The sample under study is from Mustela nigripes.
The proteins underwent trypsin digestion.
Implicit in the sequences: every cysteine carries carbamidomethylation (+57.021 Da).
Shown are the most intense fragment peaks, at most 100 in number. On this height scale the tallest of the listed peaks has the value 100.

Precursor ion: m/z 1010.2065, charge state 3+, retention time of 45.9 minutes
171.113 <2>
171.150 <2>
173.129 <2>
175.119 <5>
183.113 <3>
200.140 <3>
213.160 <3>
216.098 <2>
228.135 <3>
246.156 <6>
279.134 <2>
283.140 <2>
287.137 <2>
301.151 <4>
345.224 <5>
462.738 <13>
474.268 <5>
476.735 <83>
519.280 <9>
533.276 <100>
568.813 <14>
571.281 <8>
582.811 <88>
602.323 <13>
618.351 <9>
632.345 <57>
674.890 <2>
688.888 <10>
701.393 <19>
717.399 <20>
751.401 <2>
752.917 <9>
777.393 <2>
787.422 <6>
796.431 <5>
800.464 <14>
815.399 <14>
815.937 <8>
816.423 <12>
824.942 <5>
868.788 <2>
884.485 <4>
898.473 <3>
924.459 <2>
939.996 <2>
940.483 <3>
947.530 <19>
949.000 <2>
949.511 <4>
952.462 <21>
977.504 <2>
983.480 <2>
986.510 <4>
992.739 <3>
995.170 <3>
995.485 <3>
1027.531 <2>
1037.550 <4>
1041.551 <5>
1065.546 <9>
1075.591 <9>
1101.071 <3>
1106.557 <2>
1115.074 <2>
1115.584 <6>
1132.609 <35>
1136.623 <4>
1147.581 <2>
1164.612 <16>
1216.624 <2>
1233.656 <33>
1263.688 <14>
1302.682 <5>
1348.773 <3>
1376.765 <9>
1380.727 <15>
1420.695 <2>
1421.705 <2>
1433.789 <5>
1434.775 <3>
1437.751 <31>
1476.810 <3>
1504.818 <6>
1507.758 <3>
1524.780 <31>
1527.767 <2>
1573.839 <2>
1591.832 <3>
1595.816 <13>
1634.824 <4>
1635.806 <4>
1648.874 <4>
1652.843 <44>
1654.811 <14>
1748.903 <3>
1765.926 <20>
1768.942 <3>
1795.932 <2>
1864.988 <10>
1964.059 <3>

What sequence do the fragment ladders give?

From precursor m/z 1010.2065 and charge 3+, the neutral mass comes to 3027.598 Da.

We read the y series from the C-terminus, starting from water plus a proton (19.018):
y1 175.119: +156.101 = R
y2 246.156: +71.037 = A
y3 345.224: +99.068 = V
y4 474.268: +129.044 = E
y5 602.323: +128.055 = Q
y6 701.393: +99.070 = V
y7 800.464: +99.071 = V
y8 947.530: +147.066 = F
y9 1075.591: +128.061 = Q
y10 1132.609: +57.018 = G
y11 1233.656: +101.047 = T
y12 1380.727: +147.071 = F
y13 1437.751: +57.024 = G
y14 1524.780: +87.029 = S
y15 1595.816: +71.036 = A
y16 1652.843: +57.027 = G
y17 1765.926: +113.083 = L/I
y18 1864.988: +99.062 = V
y19 1964.059: +99.071 = V
Step from the final y ion to the whole peptide (MH+): 1064.55 = an unassigned stretch

b series, N-terminal end first, starting from the mass of a proton (1.007):
b? 571.281: +570.274 = an unassigned stretch
b? 815.399: +244.118 = a gap, perhaps F + P, or L/I + M
b? 952.462: +137.063 = H
b? 1065.546: +113.084 = L/I
b? 1164.612: +99.066 = V
b? 1263.688: +99.076 = V
b? 1376.765: +113.077 = L/I
b? 1433.789: +57.024 = G
b? 1504.818: +71.029 = A
b? 1648.874: +144.056 = a gap, perhaps G + S
b? 1795.932: +147.058 = F

Partial sequence: (570.274 Da)(244.118 Da)HLVVLGASGFTGQFVVQEVAR. I and L are not distinguished.

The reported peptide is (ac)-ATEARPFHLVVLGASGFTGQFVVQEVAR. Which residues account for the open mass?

- (ac)-ATEAR: calculated 570.276, observed 570.274
- PF: calculated 244.121, observed 244.118
Calculated mass 3027.593 Da; observed 3027.598 Da.

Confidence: 0.99
Marked peaks:
m/z 175.119: y1 +R
m/z 246.156: y2 +A
m/z 345.224: y3 +V
m/z 474.268: y4 +E
m/z 602.323: y5 +Q
m/z 701.393: y6 +V
m/z 800.464: y7 +V
m/z 947.530: y8 +F
m/z 1075.591: y9 +Q
m/z 1132.609: y10 +G
m/z 1233.656: y11 +T
m/z 1380.727: y12 +F
m/z 1437.751: y13 +G
m/z 1524.780: y14 +S
m/z 1595.816: y15 +A
m/z 1652.843: y16 +G
m/z 1765.926: y17 +L
m/z 1864.988: y18 +V
m/z 1964.059: y19 +V
m/z 571.281: b5
m/z 815.399: b7 +PF
m/z 952.462: b8 +H
m/z 476.735: b8^2
m/z 1065.546: b9 +L
m/z 533.276: b9^2
m/z 1164.612: b10 +V
m/z 582.811: b10^2
m/z 1263.688: b11 +V
m/z 632.345: b11^2
m/z 1376.765: b12 +L
m/z 688.888: b12^2
m/z 1433.789: b13 +G
m/z 717.399: b13^2
m/z 1504.818: b14 +A
m/z 752.917: b14^2
m/z 796.431: b15^2 +S
m/z 1648.874: b16 +G
m/z 824.942: b16^2
m/z 1795.932: b17 +F
m/z 898.473: b17^2
m/z 949.000: b18^2 +T
m/z 977.504: b19^2 +G
m/z 1115.074: b21^2 +QF
m/z 1115.584: y10-NH3
m/z 1216.624: y11-NH3
m/z 1507.758: y14-NH3
m/z 1634.824: y16-H2O
m/z 1635.806: y16-NH3
m/z 1748.903: y17-NH3
m/z 1147.581: b10-NH3
m/z 1573.839: b15-H2O
m/z 787.422: b15-H2O^2
m/z 815.937: b16-H2O^2
m/z 816.423: b16-NH3^2
m/z 939.996: b18-H2O^2
m/z 940.483: b18-NH3^2
m/z 1106.557: b21-NH3^2
m/z 1037.550: a9
m/z 1136.623: a10
m/z 1348.773: a12
m/z 171.113: int. LG
m/z 200.140: int. VQ-CO
m/z 213.160: int. LV
m/z 216.098: int. GAS
m/z 228.135: int. VQ
m/z 287.137: int. TGQ